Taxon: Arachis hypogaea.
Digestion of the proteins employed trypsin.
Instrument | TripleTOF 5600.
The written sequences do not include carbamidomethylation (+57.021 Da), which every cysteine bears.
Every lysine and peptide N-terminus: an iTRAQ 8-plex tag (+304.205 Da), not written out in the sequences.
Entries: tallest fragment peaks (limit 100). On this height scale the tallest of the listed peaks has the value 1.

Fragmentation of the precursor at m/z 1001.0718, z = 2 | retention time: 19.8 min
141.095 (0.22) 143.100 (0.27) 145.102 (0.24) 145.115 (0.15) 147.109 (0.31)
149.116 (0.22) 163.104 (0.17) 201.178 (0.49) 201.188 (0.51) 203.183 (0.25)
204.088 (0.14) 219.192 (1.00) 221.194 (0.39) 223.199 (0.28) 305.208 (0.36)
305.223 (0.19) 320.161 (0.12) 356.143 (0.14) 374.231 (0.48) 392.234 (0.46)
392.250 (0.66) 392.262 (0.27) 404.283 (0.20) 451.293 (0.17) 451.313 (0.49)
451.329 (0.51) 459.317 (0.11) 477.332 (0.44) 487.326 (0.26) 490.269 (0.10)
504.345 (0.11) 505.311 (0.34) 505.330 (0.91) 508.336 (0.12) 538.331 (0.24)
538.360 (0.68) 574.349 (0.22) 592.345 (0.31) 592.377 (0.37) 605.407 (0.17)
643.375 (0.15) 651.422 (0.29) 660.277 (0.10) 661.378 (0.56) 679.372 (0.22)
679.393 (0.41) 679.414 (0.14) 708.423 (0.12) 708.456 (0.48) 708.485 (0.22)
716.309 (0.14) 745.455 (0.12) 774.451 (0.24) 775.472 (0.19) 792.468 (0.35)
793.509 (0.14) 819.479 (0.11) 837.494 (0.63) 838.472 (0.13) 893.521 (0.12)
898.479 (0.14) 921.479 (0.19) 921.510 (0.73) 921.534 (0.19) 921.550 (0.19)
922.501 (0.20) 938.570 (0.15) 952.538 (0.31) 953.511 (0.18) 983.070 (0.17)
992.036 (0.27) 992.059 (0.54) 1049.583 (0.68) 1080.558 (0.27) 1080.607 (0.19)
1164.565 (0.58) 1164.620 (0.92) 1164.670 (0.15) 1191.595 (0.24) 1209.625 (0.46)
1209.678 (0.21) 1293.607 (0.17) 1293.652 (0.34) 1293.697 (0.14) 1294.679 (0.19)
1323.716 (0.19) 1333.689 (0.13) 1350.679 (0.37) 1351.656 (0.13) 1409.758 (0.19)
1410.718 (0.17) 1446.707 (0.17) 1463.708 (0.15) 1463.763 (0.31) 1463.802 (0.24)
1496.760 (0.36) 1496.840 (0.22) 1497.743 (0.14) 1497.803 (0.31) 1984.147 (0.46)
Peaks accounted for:
451.31	y1
538.36	y2
651.42	y3
708.46	y4
837.49	y5
952.54	y6
1209.63	y8
1409.76	y10
1496.76	y11
392.25	b1
505.33	b2
679.39	b4
792.47	b5
921.51	b6
1049.58	b7
1164.62	b8
1293.65	b9
1350.68	b10
1463.76	b11
819.48	y5-H2O
1191.60	y8-H2O
487.33	b2-H2O
574.35	b3-H2O
661.38	b4-H2O
774.45	b5-H2O
1446.71	b11-NH3
477.33	a2
893.52	a6
992.04	p-H2O^2
Peptide: SLSSLEQDEGLSK [50%]; or SISSLEQDEGLSK [50%]
Neutral mass: 2000.129 Da